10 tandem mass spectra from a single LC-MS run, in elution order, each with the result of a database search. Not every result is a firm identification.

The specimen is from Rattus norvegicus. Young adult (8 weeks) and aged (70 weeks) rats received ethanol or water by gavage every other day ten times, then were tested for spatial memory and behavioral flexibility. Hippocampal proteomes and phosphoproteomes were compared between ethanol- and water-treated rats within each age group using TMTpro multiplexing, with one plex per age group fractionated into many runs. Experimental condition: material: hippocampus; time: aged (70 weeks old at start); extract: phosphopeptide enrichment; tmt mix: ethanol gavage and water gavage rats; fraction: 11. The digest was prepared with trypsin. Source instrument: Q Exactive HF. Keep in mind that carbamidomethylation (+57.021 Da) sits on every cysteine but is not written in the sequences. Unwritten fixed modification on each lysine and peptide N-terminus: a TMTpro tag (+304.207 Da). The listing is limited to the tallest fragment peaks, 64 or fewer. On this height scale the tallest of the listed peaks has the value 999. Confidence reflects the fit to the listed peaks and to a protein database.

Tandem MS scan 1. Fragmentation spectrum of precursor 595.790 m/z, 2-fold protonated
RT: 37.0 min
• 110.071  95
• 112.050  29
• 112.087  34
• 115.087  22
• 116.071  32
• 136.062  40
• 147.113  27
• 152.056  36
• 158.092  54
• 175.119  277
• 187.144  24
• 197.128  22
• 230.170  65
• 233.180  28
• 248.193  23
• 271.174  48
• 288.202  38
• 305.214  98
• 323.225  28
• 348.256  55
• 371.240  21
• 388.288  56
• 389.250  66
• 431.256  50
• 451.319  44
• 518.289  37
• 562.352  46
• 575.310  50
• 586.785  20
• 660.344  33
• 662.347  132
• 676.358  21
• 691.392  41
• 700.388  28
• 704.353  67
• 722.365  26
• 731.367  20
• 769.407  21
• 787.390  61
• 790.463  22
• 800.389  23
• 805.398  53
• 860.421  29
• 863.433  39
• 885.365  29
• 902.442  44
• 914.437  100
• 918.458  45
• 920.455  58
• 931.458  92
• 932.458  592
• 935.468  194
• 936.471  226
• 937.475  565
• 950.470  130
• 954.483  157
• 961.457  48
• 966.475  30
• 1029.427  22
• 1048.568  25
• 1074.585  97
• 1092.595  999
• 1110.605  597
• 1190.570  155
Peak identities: 175.119 y(1)+ +R, 288.202 y(2)+ +L, 389.250 y(3)+ +T, 518.289 y(4)+ +E, 575.310 y(5)+ +G, 662.347 y(6)+ +S, 158.092 y(1)-NH3+, 271.174 y(2)-NH3+, 371.240 y(3)-H2O+, 731.367 y(7)-H3PO4+, 431.256 b(2)-H3PO4+, 704.353 b(5)-H3PO4+, 805.398 b(6)-H3PO4+, 885.365 b(6)-H2O+, 586.785 precursor-H2O++, 1190.570 precursor+, 112.087 imm. R-NH3, 305.214 intact tag
Proposed peptide: GS(ph)SGETLR
Posterior probability: 99%
Mods: phosphorylation on S2 | Formula: C39[13C]7H81N12[15N]2O20P | Calculated mass: 1189.5665 Da | Explained intensity: 20% | Protein's organism: Rattus norvegicus | Order not shown by the fragments: G1-S2

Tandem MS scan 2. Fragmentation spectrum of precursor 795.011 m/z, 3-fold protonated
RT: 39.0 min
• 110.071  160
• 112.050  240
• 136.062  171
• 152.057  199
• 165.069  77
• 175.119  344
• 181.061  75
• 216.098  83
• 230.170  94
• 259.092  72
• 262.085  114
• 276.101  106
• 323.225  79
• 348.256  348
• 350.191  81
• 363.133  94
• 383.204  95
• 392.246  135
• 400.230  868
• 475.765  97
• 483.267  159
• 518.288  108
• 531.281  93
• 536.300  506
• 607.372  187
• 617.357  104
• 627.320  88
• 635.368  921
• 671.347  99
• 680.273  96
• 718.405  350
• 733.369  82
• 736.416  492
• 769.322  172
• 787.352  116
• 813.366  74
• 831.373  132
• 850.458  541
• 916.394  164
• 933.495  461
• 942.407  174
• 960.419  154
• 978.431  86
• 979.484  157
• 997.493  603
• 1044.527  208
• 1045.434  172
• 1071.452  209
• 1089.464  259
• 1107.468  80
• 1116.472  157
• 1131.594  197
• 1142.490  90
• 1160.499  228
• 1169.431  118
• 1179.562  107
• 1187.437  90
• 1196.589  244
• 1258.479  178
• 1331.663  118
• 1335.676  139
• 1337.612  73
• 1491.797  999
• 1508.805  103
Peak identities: 175.119 y(1)+ +R, 400.230 y(3)+ +PQ, 769.322 y(6)+ +STT(ph), 1187.437 y(9)+ +EEC, 1258.479 y(10)+ +A, 392.246 b(1)+ +S, 536.300 b(3)+ +GS, 635.368 b(4)+ +V, 736.416 b(5)+ +T, 850.458 b(6)+ +N, 997.493 b(7)+ +M(ox), 1196.589 b(9)+ +QA, 383.204 y(3)-NH3+, 483.267 y(4)-H3PO4+, 671.347 y(6)-H3PO4+, 831.373 y(7)-H3PO4+, 960.419 y(8)-H3PO4+, 1089.464 y(9)-H3PO4+, 1169.431 y(9)-H2O+, 1160.499 y(10)-H3PO4+, 518.288 b(3)-H2O+, 617.357 b(4)-H2O+, 718.405 b(5)-H2O+, 933.495 b(7)-CH4SO+, 979.484 b(7)-H2O+, 1179.562 b(9)-NH3+, 607.372 a(4)+, 216.098 TN internal, 259.092 EE internal, 262.085 NM(ox) internal, 276.101 M(ox)Q internal, 363.133 TNM(ox) internal
Proposed peptide: SGSVTNM(ox)QAEECSTT(ph)PQR
Posterior probability: 95%
Mods: oxidation on M7 and phosphorylation on T15 | Formula: C84[13C]7H153N26[15N]2O40PS2 | Calculated mass: 2382.0153 Da | Explained intensity: 62% | Protein's organism: Rattus norvegicus | Order not shown by the fragments: G2-S3, E10-C12, S13-T15, P16-Q17

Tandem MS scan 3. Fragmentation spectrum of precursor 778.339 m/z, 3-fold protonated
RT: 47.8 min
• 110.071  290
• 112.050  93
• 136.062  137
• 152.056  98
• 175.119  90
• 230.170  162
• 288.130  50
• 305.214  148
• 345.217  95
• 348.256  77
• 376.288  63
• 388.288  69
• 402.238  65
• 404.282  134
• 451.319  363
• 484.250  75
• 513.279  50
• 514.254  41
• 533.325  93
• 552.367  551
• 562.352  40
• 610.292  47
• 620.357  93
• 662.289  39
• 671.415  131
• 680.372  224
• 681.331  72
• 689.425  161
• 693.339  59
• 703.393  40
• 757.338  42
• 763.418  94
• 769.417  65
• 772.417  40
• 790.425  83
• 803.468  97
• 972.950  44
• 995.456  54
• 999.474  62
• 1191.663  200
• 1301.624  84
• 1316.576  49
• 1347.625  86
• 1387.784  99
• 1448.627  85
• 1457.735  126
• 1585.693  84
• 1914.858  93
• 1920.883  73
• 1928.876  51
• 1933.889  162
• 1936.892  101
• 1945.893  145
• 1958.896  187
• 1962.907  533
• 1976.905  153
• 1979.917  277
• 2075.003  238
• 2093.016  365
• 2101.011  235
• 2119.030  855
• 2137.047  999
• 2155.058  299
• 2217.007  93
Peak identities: 451.319 y(1)+ +K, 552.367 y(2)+ +T, 689.425 y(3)+ +H, 345.217 y(3)++, 803.468 y(4)+ +N, 402.238 y(4)++, 404.282 b(1)+ +V, 533.325 b(2)+ +E, 620.357 b(3)+ +S, 671.415 y(3)-H2O+, 1347.625 y(9)-H3PO4+, 703.393 b(4)-H2O+, 790.425 b(5)-H3PO4+, 376.288 a(1)+, 110.071 imm. H, 305.214 intact tag
Proposed peptide: VESTS(ph)GS(ph)ECENHTK
Posterior probability: 55%
Next best: VEST(ph)SGS(ph)ECENHTK (prob. 40%)
Protein's organism: Rattus norvegicus

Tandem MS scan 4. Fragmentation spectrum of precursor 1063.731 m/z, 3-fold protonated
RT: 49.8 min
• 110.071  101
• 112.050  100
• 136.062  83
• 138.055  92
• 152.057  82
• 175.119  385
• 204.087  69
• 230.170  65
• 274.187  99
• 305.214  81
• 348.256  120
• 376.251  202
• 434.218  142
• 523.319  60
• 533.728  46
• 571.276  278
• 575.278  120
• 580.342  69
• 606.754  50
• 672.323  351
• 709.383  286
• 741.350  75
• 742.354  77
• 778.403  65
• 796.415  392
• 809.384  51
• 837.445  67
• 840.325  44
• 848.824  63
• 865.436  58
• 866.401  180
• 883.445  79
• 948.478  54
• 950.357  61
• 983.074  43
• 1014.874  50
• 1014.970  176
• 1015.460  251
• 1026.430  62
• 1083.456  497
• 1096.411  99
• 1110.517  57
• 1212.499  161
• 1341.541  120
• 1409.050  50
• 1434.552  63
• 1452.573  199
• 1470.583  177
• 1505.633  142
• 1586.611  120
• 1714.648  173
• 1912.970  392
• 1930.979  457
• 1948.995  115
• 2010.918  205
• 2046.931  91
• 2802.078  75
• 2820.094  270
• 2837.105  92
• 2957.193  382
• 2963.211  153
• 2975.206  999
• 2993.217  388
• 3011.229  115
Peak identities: 175.119 y(1)+ +R, 274.187 y(2)+ +V, 434.218 y(3)+ +C, 571.276 y(4)+ +H, 672.323 y(5)+ +T, 809.384 y(6)+ +H, 866.401 y(7)+ +G, 1026.430 y(8)+ +C, 1083.456 y(9)+ +G, 1212.499 y(10)+ +E, 606.754 y(10)++, 1341.541 y(11)+ +E, 1470.583 y(12)+ +E, 1714.648 y(14)+ +ED, 376.251 b(1)+ +A, 523.319 b(2)+ +F, 580.342 b(3)+ +G, 709.383 b(4)+ +E, 796.415 b(5)+ +S, 883.445 b(6)+ +S, 1452.573 y(12)-H2O+, 848.824 y(14)-H2O++, 778.403 b(5)-H2O+, 865.436 b(6)-H2O+, 348.256 a(1)+, 110.071 imm. H, 305.214 intact tag
Proposed peptide: AFGESST(ph)ES(ph)DEDEEEGCGHTHCVR
Posterior probability: 85%
Next best: AFGESS(ph)TES(ph)DEDEEEGCGHTHCVR (prob. 10%)
Mods: phosphorylation on T7 and phosphorylation on S9 | Formula: C114[13C]7H184N34[15N]2O57P2S2 | Calculated mass: 3188.1698 Da | Explained intensity: 44% | Protein's organism: Rattus norvegicus | Order not shown by the fragments: T7-D10, E11-D12

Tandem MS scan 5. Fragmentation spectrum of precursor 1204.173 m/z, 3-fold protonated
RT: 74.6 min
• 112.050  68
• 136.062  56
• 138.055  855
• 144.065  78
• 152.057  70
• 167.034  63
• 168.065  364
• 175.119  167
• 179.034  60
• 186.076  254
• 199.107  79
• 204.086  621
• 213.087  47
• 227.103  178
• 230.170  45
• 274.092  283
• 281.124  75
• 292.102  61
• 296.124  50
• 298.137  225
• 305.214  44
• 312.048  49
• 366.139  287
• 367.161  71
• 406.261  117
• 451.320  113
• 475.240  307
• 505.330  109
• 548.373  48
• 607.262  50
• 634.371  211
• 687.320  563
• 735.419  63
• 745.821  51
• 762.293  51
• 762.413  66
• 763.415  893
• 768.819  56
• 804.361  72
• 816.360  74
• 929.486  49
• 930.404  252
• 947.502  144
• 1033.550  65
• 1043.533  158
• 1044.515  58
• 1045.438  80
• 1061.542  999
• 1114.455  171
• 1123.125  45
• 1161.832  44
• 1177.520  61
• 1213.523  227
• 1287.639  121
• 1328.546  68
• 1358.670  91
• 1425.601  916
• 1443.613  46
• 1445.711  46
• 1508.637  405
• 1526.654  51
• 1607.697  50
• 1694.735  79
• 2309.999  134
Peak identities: 175.119 y(1)+ +R, 475.240 y(3)+ +HY, 687.320 y(5)+ +PD, 816.360 y(6)+ +E, 930.404 y(7)+ +N, 1045.438 y(8)+ +D, 762.293 y(12)++, 406.261 b(1)+ +T, 505.330 b(2)+ +V, 634.371 b(3)+ +E, 763.415 b(4)+ +E, 947.502 b(6)+ +PS, 1061.542 b(7)+ +N, 1287.639 b(9)+ +PE, 1358.670 b(10)+ +A, 1445.711 b(11)+ +S, 1114.455 y(9)-H3PO4+, 1213.523 y(10)-H3PO4+, 607.262 y(10)-H3PO4++, 1328.546 y(11)-H3PO4+, 1425.601 y(12)-H3PO4+, 1526.654 y(13)-H3PO4+, 929.486 b(6)-H2O+, 1043.533 b(7)-H2O+, 1044.515 b(7)-NH3+, 735.419 a(4)+, 1033.550 a(7)+, 199.107 TP internal, 213.087 PD internal, 227.103 EP internal, 298.137 PEA internal, 305.214 intact tag
Proposed peptide: TVEEPSNPEASSSTS(ph)VTPDVS(ph)DNEPDHYR
Posterior probability: 25%
Next best: TVEEPSNPEASSS(ph)TSVTPDVS(ph)DNEPDHYR (prob. 25%); TVEEPSNPEASS(ph)STSVTPDVS(ph)DNEPDHYR (prob. 25%); TVEEPSNPEASSST(ph)SVTPDVS(ph)DNEPDHYR (prob. 10%)
Protein's organism: Rattus norvegicus

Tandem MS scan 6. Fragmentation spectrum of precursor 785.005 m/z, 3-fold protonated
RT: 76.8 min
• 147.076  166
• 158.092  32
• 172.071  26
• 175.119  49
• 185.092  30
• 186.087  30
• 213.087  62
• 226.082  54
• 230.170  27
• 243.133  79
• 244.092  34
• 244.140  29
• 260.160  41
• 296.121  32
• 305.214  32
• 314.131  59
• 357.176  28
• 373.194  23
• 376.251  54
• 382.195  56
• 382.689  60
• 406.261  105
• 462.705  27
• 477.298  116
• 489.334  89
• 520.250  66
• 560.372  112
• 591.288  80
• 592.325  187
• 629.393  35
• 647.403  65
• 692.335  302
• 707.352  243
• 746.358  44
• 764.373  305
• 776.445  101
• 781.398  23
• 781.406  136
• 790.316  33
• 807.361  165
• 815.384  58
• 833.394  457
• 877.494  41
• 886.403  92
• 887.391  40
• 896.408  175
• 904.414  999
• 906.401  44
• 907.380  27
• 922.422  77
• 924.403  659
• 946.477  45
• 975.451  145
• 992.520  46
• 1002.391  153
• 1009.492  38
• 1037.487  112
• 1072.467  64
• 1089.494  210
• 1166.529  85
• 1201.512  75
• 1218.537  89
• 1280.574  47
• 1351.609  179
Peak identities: 175.119 y(1)+ +R, 790.316 y(6)+, 1002.391 y(8)+ +PD, 406.261 b(1)+ +T, 477.298 b(2)+ +A, 592.325 b(3)+ +D, 707.352 b(4)+ +D, 764.373 b(5)+ +G, 924.403 b(6)+ +C, 1037.487 b(7)+ +L, 1166.529 b(8)+ +E, 1280.574 b(9)+ +N, 1351.609 b(10)+ +A, 158.092 y(1)-NH3+, 244.140 y(2)-H3PO4+, 520.250 y(4)-H3PO4+, 591.288 y(5)-H3PO4+, 692.335 y(6)-H3PO4+, 807.361 y(7)-H3PO4+, 904.414 y(8)-H3PO4+, 975.451 y(9)-H3PO4+, 1089.494 y(10)-H3PO4+, 1218.537 y(11)-H3PO4+, 746.358 b(5)-H2O+, 906.401 b(6)-H2O+, 896.408 a(6)+, 1009.492 a(7)+, 185.092 PD-CO internal, 186.087 NA internal, 213.087 PD internal, 226.082 EN-H2O internal, 243.133 LE internal, 244.092 EN internal, 357.176 LEN internal, 305.214 intact tag
Proposed peptide: TADDGCLENAPDTAEFS(ph)R
Posterior probability: 99%
Mods: phosphorylation on S17 | Formula: C87[13C]7H147N24[15N]2O40PS | Calculated mass: 2351.9902 Da | Explained intensity: 70% | Protein's organism: Rattus norvegicus | Order not shown by the fragments: P11-D12, T13-S17

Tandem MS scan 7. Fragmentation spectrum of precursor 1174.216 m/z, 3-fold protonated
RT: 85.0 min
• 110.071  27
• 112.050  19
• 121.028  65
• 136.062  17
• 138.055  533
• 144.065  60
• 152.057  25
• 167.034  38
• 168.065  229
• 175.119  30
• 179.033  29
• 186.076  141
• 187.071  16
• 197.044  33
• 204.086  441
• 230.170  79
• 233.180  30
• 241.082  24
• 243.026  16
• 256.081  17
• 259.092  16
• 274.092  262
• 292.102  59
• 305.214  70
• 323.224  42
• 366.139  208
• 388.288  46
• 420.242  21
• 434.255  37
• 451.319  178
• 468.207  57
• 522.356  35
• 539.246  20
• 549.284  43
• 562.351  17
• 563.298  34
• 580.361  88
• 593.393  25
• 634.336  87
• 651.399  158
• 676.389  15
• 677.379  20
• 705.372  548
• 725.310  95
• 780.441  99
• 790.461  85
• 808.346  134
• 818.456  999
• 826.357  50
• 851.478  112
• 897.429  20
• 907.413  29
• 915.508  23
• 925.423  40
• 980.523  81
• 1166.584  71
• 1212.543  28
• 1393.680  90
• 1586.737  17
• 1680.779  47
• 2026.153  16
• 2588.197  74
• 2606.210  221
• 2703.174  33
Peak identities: 451.319 y(1)+ +K, 580.361 y(2)+ +E, 651.399 y(3)+ +A, 780.441 y(4)+ +E, 851.478 y(5)+ +A, 980.523 y(6)+ +E, 1166.584 y(8)+ +GE, 2703.174 y(24)+, 434.255 b(1)+ +E, 563.298 b(2)+ +E, 634.336 b(3)+ +A, 705.372 b(4)+ +A, 818.456 b(5)+ +I, 915.508 b(6)+ +P, 562.351 y(2)-H2O+, 1393.680 y(11)-H3PO4+, 1680.779 y(14)-H3PO4+, 677.379 a(4)+, 790.461 a(5)+, 187.071 DA internal, 241.082 EE-H2O internal, 259.092 EE internal, 468.207 PPGTD internal, 539.246 PPGTDA internal, 305.214 intact tag
Proposed peptide: EEAAIPPGTDAGETVGTEGS(ph)TGEEAEAEK
Posterior probability: 65%
Next best: EEAAIPPGTDAGETVGTEGST(ph)GEEAEAEK (prob. 25%); EEAAIPPGTDAGETVGT(ph)EGSTGEEAEAEK (prob. 5%)
Protein's organism: Rattus norvegicus

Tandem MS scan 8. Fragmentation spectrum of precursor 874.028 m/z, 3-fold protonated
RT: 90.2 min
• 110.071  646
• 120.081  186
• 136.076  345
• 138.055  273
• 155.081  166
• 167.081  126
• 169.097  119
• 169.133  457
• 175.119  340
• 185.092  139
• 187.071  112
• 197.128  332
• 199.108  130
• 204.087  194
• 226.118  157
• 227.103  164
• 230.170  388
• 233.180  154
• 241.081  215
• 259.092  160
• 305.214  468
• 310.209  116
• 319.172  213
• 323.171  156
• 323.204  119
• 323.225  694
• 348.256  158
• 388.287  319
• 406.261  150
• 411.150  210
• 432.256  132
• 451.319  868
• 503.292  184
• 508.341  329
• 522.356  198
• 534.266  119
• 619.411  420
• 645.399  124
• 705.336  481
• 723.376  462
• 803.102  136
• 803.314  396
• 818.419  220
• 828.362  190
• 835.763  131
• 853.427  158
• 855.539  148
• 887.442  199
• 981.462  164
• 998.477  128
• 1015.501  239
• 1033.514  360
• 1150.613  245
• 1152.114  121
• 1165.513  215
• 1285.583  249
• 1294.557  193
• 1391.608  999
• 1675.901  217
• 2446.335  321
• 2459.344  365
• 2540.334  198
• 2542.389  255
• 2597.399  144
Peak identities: 175.119 y(1)+ +R, 319.172 y(3)+ +SG, 432.256 y(4)+ +L, 503.292 y(5)+ +A, 723.376 y(7)+ +GY, 981.462 y(9)+ +EE, 803.314 b(4)+, 1165.513 y(11)-H3PO4+, 1294.557 y(12)-H3PO4+, 1391.608 y(13)-H3PO4+, 705.336 b(4)-H3PO4+, 818.419 b(5)-H3PO4+, 1033.514 b(7)-H3PO4+, 136.076 imm. Y, 305.214 intact tag
Proposed peptide: SES(ph)DLSQPES(ph)DEEGYALSGR
Posterior probability: 60%
Next best: S(ph)ESDLSQPES(ph)DEEGYALSGR (prob. 35%)
Protein's organism: Rattus norvegicus

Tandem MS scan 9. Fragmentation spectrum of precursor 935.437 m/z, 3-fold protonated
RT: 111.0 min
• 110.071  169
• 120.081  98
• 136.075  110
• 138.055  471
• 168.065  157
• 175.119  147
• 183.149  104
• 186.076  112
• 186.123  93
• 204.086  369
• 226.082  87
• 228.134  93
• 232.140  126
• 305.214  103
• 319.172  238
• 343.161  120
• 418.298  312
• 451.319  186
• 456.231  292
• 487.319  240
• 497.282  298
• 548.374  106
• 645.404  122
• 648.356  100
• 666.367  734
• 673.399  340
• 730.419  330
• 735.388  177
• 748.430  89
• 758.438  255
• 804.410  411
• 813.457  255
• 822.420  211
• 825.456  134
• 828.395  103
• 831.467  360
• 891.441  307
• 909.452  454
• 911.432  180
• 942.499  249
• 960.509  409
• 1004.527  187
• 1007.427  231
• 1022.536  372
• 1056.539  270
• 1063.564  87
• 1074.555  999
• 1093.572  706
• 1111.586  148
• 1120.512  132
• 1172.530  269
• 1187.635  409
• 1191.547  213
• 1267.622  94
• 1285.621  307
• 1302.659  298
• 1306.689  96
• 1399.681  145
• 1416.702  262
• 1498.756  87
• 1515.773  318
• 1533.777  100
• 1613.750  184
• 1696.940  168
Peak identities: 175.119 y(1)+ +R, 232.140 y(2)+ +G, 319.172 y(3)+ +S, 456.231 y(4)+ +H, 666.367 y(6)+ +PI, 1007.427 y(9)+ +SSS(ph), 1120.512 y(10)+ +L, 1191.547 y(11)+ +A, 418.298 b(1)+ +L, 828.395 b(4)+ +S(ph)WG, 1172.530 b(7)+ +TEN, 1285.621 b(8)+ +L, 1613.750 b(11)+ +DNV, 648.356 y(6)-H2O+, 735.388 y(7)-H3PO4+, 822.420 y(8)-H3PO4+, 909.452 y(9)-H3PO4+, 1022.536 y(10)-H3PO4+, 1093.572 y(11)-H3PO4+, 1306.689 y(13)-H3PO4+, 487.319 b(2)-H3PO4+, 673.399 b(3)-H3PO4+, 730.419 b(4)-H3PO4+, 831.467 b(5)-H3PO4+, 911.432 b(5)-H2O+, 960.509 b(6)-H3PO4+, 1074.555 b(7)-H3PO4+, 1187.635 b(8)-H3PO4+, 1302.659 b(9)-H3PO4+, 1416.702 b(10)-H3PO4+, 1515.773 b(11)-H3PO4+, 228.134 NL internal, 343.161 NLD internal, 110.071 imm. H, 305.214 intact tag
Proposed peptide: LS(ph)WGTENLDNVALSSS(ph)PIHSGR
Posterior probability: 98%
Mods: phosphorylation on S2 and phosphorylation on S16 | Formula: C108[13C]7H185N31[15N]2O44P2 | Calculated mass: 2803.2904 Da | Explained intensity: 65% | Protein's organism: Rattus norvegicus | Order not shown by the fragments: S2-G4, T5-N7, D9-V11, S14-S16, P17-I18

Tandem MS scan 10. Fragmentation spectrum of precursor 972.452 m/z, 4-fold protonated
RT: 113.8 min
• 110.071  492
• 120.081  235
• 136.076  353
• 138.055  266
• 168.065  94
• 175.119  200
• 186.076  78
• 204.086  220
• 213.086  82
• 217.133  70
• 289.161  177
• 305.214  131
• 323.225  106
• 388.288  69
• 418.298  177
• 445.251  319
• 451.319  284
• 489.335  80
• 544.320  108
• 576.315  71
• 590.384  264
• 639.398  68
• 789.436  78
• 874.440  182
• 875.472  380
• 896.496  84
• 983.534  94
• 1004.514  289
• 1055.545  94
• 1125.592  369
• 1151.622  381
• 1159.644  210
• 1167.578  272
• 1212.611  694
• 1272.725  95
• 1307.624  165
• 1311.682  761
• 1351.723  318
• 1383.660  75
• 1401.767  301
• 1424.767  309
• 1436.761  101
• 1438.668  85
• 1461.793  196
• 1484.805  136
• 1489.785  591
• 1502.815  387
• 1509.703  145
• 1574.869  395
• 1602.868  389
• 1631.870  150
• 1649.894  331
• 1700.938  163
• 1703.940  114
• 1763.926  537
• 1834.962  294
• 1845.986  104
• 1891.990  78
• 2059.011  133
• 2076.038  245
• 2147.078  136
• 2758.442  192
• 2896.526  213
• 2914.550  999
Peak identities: 175.119 y(1)+ +R, 289.161 y(3)+ +GG, 445.251 y(5)+ +GV, 544.320 y(6)+ +V, 875.472 y(9)+ +SPF, 1004.514 y(10)+ +E, 1167.578 y(11)+ +Y, 1383.660 y(13)+ +SE, 1159.644 b(7)+, 1272.725 b(8)+ +L, 1401.767 b(9)+ +E, 1502.815 b(10)+ +T, 1649.894 b(11)+ +F, 1763.926 b(12)+ +N, 1834.962 b(13)+ +A, 1891.990 b(14)+ +G, 1484.805 b(10)-H2O+, 1631.870 b(11)-H2O+, 2076.038 b(16)-H3PO4+, 2147.078 b(17)-H3PO4+, 120.081 imm. F, 136.076 imm. Y, 305.214 intact tag
Proposed peptide: ERPPFIDLETFNAGS(ph)DAGSDSEYESPFVGVGGR
Posterior probability: 45%
Next best: ERPPFIDLETFNAGSDAGS(ph)DSEYESPFVGVGGR (prob. 45%); ERPPFIDLETFNAGSDAGSDS(ph)EYESPFVGVGGR (prob. 10%)
Protein's organism: Rattus norvegicus